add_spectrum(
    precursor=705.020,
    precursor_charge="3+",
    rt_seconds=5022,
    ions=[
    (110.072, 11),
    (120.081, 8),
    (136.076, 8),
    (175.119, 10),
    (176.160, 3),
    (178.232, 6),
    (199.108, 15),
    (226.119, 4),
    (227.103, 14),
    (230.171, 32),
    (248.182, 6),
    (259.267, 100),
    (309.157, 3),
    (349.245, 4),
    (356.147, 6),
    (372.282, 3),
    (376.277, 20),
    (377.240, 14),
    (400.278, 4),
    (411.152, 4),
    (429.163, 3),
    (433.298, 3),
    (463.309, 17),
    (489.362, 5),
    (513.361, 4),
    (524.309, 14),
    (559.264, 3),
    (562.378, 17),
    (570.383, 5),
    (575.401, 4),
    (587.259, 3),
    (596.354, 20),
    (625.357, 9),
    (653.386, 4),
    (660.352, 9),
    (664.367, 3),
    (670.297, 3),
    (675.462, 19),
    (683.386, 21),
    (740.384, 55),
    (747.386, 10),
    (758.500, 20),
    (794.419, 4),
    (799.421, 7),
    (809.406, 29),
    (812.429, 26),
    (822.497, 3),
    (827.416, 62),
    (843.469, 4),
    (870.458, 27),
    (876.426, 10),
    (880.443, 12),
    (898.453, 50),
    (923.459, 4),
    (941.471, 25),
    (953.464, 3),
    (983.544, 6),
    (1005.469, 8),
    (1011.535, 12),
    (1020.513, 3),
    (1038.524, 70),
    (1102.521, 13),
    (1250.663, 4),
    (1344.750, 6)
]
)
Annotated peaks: 175.119: y1 | 660.352: y5 | 747.386: y6 | 876.426: y7 | 1005.469: y8 | 1102.521: y9 | 377.240: b1 | 524.309: b2 | 625.357: b3 | 740.384: b4 | 827.416: b5 | 898.453: b6 | 1011.535: b7 | 596.354: y5-CH4SO | 683.386: y6-CH4SO | 812.429: y7-CH4SO | 941.471: y8-CH4SO | 1038.524: y9-CH4SO | 809.406: b5-H2O | 880.443: b6-H2O | 349.245: a1 | 799.421: a5 | 870.458: a6 | 983.544: a7 | 356.147: int. PEE | 120.081: imm F | 230.171: intact tag
Matches:
#1 [TMT6plex]-FFTDSALPEESPQM[Oxidation]LR [very strong, 99%]
Chemical formula: C91[13C]4H146N21[15N]O30S; Monoisotopic mass: 2112.0400 Da; Explained intensity: 62%; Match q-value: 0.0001; Organism: Bacillus subtilis; Neutral mass: 2112.038 Da

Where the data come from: The sample was obtained from Bacillus subtilis PY79. The peptides come from proteins digested with trypsin. The experiment used Orbitrap Fusion as its mass spectrometer.